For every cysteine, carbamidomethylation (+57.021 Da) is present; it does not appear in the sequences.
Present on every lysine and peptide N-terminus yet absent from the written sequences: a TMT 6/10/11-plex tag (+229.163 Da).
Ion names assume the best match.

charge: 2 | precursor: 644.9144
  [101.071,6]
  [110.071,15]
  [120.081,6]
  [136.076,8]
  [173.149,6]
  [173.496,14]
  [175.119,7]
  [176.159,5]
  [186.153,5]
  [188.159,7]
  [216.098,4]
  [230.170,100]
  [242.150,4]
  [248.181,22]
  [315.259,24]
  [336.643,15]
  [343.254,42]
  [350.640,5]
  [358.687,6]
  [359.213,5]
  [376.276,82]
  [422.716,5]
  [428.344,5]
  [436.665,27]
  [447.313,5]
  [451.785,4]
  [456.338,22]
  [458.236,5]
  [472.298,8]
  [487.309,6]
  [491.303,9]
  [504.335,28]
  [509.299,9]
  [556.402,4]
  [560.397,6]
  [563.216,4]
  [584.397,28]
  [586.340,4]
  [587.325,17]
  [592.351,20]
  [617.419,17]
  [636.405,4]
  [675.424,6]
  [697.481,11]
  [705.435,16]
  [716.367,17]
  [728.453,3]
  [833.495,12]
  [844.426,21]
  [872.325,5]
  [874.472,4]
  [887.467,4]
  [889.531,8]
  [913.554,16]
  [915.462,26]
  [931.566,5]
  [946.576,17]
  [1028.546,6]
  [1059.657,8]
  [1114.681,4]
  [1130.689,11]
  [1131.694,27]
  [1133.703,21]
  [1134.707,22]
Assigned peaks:
m/z 376.276: y1 +K
m/z 491.303: y2 +D
m/z 592.351: y3 +T
m/z 705.435: y4 +L
m/z 833.495: y5 +Q
m/z 946.576: y6 +L
m/z 343.254: b1 +L
m/z 456.338: b2 +L
m/z 584.397: b3 +Q
m/z 697.481: b4 +L
m/z 913.554: b6 +TD
m/z 315.259: a1
m/z 428.344: a2
m/z 556.402: a3
m/z 636.405: prec-17^2+
m/z 101.071: Imm-Q
m/z 230.170: whole tag
Proposed peptides:
1) LLQLTDK 99%
Modified residues: only the fixed ones
Molecular formula: C53[13C]8H107N11[15N]2O16
Error: -2.0 ppm
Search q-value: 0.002
Precursor neutral mass: 1287.814 Da

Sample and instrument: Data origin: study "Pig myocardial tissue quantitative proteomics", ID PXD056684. The biological source of the sample is Sus scrofa domesticus. Sample conditions: strain: Large White; material: myocardial tissue. The peptides result from digestion with trypsin. Mass spectrometer: Orbitrap Fusion. Fragmentation method: HCD.